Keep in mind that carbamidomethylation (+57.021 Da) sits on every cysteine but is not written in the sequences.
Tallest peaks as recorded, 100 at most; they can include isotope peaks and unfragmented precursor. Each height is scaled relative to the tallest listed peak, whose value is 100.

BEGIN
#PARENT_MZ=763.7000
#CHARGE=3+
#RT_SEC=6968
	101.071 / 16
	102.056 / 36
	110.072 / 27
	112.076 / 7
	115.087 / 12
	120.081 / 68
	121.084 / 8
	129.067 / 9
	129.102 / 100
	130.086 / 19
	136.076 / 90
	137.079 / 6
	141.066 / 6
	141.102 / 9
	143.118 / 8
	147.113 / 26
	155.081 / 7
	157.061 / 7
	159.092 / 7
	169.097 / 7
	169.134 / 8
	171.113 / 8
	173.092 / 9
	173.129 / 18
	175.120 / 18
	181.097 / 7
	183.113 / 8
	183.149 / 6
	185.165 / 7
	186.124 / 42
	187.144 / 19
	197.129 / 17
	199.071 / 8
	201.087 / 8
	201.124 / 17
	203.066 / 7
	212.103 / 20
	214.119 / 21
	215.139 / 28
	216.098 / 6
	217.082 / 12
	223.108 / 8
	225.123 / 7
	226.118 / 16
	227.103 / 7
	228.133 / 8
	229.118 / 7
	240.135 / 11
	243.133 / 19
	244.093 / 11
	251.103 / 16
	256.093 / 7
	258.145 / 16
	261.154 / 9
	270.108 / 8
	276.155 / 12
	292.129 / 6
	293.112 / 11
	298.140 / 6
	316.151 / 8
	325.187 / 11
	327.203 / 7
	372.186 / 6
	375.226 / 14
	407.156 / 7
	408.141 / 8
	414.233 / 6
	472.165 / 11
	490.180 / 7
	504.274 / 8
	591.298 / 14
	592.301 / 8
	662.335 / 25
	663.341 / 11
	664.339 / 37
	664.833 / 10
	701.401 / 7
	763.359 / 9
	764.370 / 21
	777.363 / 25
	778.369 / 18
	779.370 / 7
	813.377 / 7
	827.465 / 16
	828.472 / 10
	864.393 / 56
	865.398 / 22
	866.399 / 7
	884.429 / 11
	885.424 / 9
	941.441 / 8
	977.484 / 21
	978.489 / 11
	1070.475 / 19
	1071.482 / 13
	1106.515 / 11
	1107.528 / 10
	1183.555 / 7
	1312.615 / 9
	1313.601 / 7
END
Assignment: GKVSYQDYEIEISDASEVEK
Estimated confidence: confident
Other possibilities: none close
Modified residues: none
Elemental formula: C99H153N23O39
Theoretical neutral mass: 2288.0696 Da
Error: +3.7 ppm
Matched intensity: 48%
Protein's organism: Homo sapiens
Measured neutral mass: 2288.078 Da
Peaks accounted for: y1-H2O = 129.102; Imm-Y = 136.076; y8 = 864.393; b2 = 186.124; Imm-E = 102.056; y1 = 147.113; y7 = 777.363; y6 = 662.335; y8 M+1 = 865.398; y9 = 977.484; b9 = 1070.475; y1-NH3 = 130.086; y7 M+1 = 778.369; Imm-Q = 101.071; y2-H2O = 258.145; y5 = 591.298; y3 = 375.226; b9 M+1 = 1071.482; y2 = 276.155; y6 M+1 = 663.341; y10 = 1106.515; y9 M+1 = 978.489; y10 M+1 = 1107.528; b11 = 1312.615; DYE internal = 408.141; b8 = 941.441; y4 = 504.274; ISD internal = 316.151; y5 M+1 = 592.301; y7 M+2 = 779.370; b2-NH3 = 169.097; YQD internal = 407.156; b10 = 1183.555; y8 M+2 = 866.399; ISD-H2O internal = 298.140; Imm-Y M+1 = 137.079

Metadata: This one is from Homo sapiens. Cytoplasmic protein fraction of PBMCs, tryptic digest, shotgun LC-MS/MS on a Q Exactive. Sample conditions: material: peripheral blood mononuclear cells; treatment: inflammatory stimulation plus dexamethasone; extract: cytoplasmic proteins. Digestion was done with trypsin. Acquired with HCD fragmentation.